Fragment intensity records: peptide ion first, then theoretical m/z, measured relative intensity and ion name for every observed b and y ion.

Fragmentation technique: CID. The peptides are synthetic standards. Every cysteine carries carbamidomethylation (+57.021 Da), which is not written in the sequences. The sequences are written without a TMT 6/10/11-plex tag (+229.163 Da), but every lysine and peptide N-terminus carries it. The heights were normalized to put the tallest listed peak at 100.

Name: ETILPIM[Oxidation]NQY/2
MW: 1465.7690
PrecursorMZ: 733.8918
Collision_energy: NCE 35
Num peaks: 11
359.2128 1 b1
424.1827 2 y3
571.2181 4 y4
573.3445 17 b3
686.4286 100 b4
781.3549 84 y6
783.4814 1 b5
894.4390 16 y7
896.5654 7 b6
1043.6008 6 b7
1157.6438 2 b8

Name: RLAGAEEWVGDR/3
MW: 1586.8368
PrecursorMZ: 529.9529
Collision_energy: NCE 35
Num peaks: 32
175.1190 26 y1
193.6393 3 b1++
250.1813 1 b2++
285.6999 2 b3++
290.1459 1 y2
314.2106 3 b4++
316.6612 1 y5++
347.1674 19 y3
349.7292 5 b5++
386.2713 2 b1
414.2505 40 b6++
446.2358 27 y4
478.7718 66 b7++
481.2223 1 y8++
499.3554 1 b2
509.7331 14 y9++
570.3925 2 b3
571.8114 35 b8++
621.3456 32 b9++
627.4139 3 b4
632.3151 33 y5
649.8564 8 b10++
698.4510 9 b5
707.3698 100 b11++
761.3577 18 y6
827.4937 5 b6
890.4003 3 y7
956.5363 9 b7
961.4374 1 y8
1018.4589 1 y9
1089.4960 1 y10
1142.6156 3 b8

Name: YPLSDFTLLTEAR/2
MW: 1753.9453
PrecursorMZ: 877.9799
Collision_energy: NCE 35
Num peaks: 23
246.1561 1 y2
393.2336 39 b1
476.2463 2 y4
490.2863 2 b2
589.3304 3 y5
603.3704 4 b3
681.8668 3 y12++
690.4024 4 b4
702.4145 3 y6
803.4622 3 y7
805.4293 31 b5
950.5306 36 y8
952.4977 3 b6
1053.5454 6 b7
1065.5575 4 y9
1152.5895 8 y10
1166.6295 6 b8
1265.6736 3 y11
1279.7135 7 b9
1362.7263 100 y12
1380.7612 2 b10
1509.8038 9 b11
1580.8409 4 b12

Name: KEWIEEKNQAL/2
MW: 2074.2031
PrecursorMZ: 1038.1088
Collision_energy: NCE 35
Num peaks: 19
572.8420 1 b5++
587.4281 13 b1
716.4707 22 b2
744.8984 10 y10++
802.4984 23 y5
815.9922 19 b7++
873.0137 37 b8++
902.5500 13 b3
931.5410 20 y6
937.0430 63 b9++
972.5615 100 b10++
1015.6341 24 b4
1060.5836 17 y7
1144.6766 23 b5
1173.6677 11 y8
1273.7192 18 b6
1359.7469 16 y9
1488.7896 19 y10
1630.9772 2 b7

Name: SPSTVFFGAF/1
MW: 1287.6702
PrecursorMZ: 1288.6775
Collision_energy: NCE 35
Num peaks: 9
501.2870 4 b3
588.2817 2 y5
602.3347 23 b4
701.4031 54 b5
848.4716 69 b6
972.4825 22 y9
995.5400 71 b7
1052.5614 51 b8
1123.5985 100 b9

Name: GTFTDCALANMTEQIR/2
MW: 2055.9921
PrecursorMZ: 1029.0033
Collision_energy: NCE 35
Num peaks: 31
388.2393 8 b2
416.2616 10 y3
535.3077 8 b3
545.3042 6 y4
636.3555 15 b4
646.3519 6 y5
653.8157 4 y11++
711.3292 2 y12++
751.3824 100 b5
777.3923 8 y6
835.3873 4 y14++
885.9111 4 y15++
891.4353 21 y7
911.4130 13 b6
962.4724 27 y8
982.4501 27 b7
1075.5564 12 y9
1095.5342 19 b8
1146.5936 10 y10
1166.5713 19 b9
1280.6143 10 b10
1306.6243 79 y11
1411.6548 8 b11
1421.6511 8 y12
1512.7024 6 b12
1522.6989 12 y13
1641.7450 6 b13
1669.7672 8 y14
1769.8036 4 b14
1770.8149 6 y15
1882.8877 10 b15

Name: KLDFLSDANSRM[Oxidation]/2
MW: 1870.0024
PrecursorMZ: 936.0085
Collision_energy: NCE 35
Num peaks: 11
587.4281 13 b1
594.2664 27 y5
700.5121 7 b2
731.9189 7 b9++
796.3254 7 y7
815.5391 100 b3
853.4855 40 b11++
909.4095 13 y8
1056.4779 40 y9
1277.7506 80 b7
1284.5889 7 y11

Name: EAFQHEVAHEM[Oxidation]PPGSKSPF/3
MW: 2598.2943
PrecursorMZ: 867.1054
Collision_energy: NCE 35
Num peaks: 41
359.2128 4 b1
430.2499 2 b2
474.7712 5 y7++
486.2429 12 b6++
523.2976 36 y8++
535.7770 11 b7++
571.2956 18 b8++
577.3184 5 b3
596.8153 2 y9++
639.8251 23 b9++
661.3366 4 y10++
704.3464 88 b10++
705.3769 14 b4
707.4290 7 y4
729.8661 25 y11++
765.3846 20 y12++
777.8641 100 b11++
794.4610 12 y5
814.9188 21 y13++
826.3904 16 b12++
842.4358 9 b5
851.4824 16 y6
879.4401 2 y14++
903.4276 5 b14++
946.9435 4 b15++
947.9696 5 y15++
948.5352 18 y7
971.4784 14 b6
1011.9989 4 y16++
1045.5880 98 y8
1070.5469 18 b7
1085.5331 4 y17++
1121.0516 9 y18++
1125.5725 4 b16++
1141.5840 27 b8
1192.6234 20 y9
1278.6428 5 b9
1321.6660 11 y10
1407.6854 4 b10
1458.7249 5 y11
1554.7208 7 b11

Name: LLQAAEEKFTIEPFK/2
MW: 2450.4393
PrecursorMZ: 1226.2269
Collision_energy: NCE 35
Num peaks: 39
376.2757 14 y1
456.3383 4 b2
523.3442 5 y2
584.3969 11 b3
620.3969 64 y3
655.4340 11 b4
671.4108 2 b8++
726.4711 5 b5
734.4524 5 y8++
744.9449 3 b9++
749.4395 30 y4
795.4688 2 b10++
798.9737 8 y9++
852.0108 11 b11++
855.5137 14 b6
862.5236 11 y5
863.4950 4 y10++
899.0135 13 y11++
916.5321 24 b12++
934.5321 12 y12++
963.5712 14 y6
965.0585 17 b13++
984.5563 15 b7
998.5614 11 y13++
1038.5928 34 b14++
1055.1034 25 y14++
1110.6396 27 y7
1341.8142 23 b8
1467.8976 11 y8
1488.8827 18 b9
1589.9303 15 b10
1596.9402 14 y9
1703.0144 34 b11
1725.9828 9 y10
1797.0199 13 y11
1832.0570 100 b12
1868.0570 9 y12
1929.1097 2 b13
1996.1156 4 y13

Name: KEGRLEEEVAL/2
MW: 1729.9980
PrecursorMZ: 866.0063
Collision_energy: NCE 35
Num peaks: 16
521.8423 1 b5++
572.7958 5 y10++
586.3636 19 b6++
587.4281 8 b1
650.8849 29 b7++
715.4062 100 b8++
716.4707 21 b2
764.9404 75 b9++
773.4922 2 b3
800.4590 77 b10++
802.4193 2 y7
929.5933 2 b4
1015.5419 16 y9
1144.5845 5 y10
1171.7200 2 b6
1429.8051 2 b8

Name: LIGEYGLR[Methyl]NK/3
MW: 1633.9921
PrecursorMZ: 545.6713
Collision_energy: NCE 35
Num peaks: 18
188.6415 1 y1++
343.2543 12 b1
376.2757 8 y1
387.2634 1 y4++
415.7741 2 y5++
456.3383 8 b2
490.3187 25 y2
497.3058 100 y6++
513.3598 5 b3
561.8271 1 y7++
573.3477 7 b8++
590.3378 12 y8++
630.3691 8 b9++
642.4024 45 b4
646.8798 25 y9++
805.4657 5 b5
862.4872 16 b6
975.5712 10 b7